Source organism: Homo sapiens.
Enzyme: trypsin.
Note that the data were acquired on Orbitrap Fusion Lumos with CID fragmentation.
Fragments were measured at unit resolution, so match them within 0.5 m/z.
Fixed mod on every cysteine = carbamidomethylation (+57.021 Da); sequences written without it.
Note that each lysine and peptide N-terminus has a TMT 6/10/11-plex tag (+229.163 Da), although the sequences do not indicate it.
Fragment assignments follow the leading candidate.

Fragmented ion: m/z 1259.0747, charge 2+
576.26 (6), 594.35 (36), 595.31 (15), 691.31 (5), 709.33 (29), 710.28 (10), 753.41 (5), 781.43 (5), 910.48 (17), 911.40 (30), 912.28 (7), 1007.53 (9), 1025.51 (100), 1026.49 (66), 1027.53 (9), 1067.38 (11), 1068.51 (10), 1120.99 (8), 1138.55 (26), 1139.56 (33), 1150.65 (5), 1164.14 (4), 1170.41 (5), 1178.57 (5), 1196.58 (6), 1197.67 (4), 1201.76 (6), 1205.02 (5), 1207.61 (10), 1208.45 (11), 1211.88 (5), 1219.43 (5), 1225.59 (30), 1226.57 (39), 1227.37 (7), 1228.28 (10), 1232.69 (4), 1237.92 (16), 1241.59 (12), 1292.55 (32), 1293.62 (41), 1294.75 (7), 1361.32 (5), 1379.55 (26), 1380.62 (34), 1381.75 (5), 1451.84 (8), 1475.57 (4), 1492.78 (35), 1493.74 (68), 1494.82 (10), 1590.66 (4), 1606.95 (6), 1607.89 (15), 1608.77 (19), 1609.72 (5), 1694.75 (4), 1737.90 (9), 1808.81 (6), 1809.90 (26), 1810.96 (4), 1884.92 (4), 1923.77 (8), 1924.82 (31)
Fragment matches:
mz,ion
594.35,y6
709.33,y7 +D
911.40,y9 +SD
1067.38,y11 +GV
1292.55,y13 +PQ
1379.55,y14 +S
1492.78,y15 +I
1607.89,y16 +D
781.43,b5
910.48,b6 +E
1025.51,b7 +D
1138.55,b8 +I
1225.59,b9 +S
1606.95,b13
1808.81,b15 +SD
1923.77,b16 +D
576.26,y6-H2O
691.31,y7-H2O
1178.57,y12-NH3
1590.66,y16-NH3
1007.53,b7-H2O
1207.61,b9-H2O
753.41,a5
595.31,y6+i
710.28,y7+i
912.28,y9+i
1026.49,b7+i
ID: DTTSFEDISPQGVSDDSSTGSR - strong, 90%
PTMs: only the fixed ones
Precursor error: -0.2 ppm
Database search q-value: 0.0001
Protein: Girdin (CCDC88A, Q3V6T2)
Measured neutral mass: 2516.135 Da